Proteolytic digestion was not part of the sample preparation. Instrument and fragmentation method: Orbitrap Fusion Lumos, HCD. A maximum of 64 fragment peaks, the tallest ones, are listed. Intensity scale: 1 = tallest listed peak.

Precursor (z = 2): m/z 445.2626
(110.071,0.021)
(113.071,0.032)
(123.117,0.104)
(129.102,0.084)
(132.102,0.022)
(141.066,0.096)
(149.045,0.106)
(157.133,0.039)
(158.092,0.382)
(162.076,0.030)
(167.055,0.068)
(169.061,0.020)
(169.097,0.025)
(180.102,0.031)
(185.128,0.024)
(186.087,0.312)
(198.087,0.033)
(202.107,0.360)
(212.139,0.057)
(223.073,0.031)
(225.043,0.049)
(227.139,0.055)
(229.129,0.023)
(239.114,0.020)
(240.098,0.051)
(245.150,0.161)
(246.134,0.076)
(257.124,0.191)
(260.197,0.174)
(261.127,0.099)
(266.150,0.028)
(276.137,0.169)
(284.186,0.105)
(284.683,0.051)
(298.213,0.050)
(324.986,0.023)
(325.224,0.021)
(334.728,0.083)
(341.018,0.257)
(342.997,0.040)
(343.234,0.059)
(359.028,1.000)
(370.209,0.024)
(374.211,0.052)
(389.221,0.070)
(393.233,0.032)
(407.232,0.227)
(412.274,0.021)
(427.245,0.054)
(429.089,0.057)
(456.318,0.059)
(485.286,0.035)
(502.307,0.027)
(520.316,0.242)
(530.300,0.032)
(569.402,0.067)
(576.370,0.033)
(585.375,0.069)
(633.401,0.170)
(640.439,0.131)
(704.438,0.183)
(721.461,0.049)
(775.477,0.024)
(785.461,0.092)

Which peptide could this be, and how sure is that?
NAAIIM(ox)KI
Estimated confidence: 0.99

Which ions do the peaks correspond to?
a2 = 158.092, b2 = 186.087, y4 = 520.316, y3 = 407.232, b3 = 257.124, y6 = 704.438, y2 = 260.197, y5 = 633.401, y6-CH4SO = 640.439, y3-H2O = 389.221, y5-CH4SO = 569.402, y3-CH4SO = 343.234, y4-CH4SO = 456.318, internal IIM(ox) = 374.211, b3-NH3 = 240.098, internal AII = 298.213, y4-H2O = 502.307, b4 = 370.209, y7 = 775.477, a3 = 229.129, y1 = 132.102, b2-NH3 = 169.061, b3-H2O = 239.114

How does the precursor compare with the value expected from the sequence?
The mass error is +0.4 ppm, as the calculated m/z is 445.2624.

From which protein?
Glia maturation factor beta (GMFB, P60983), residues 29 to 36.

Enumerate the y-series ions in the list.
y1, y2, y3, y4, y5, y6 and y7.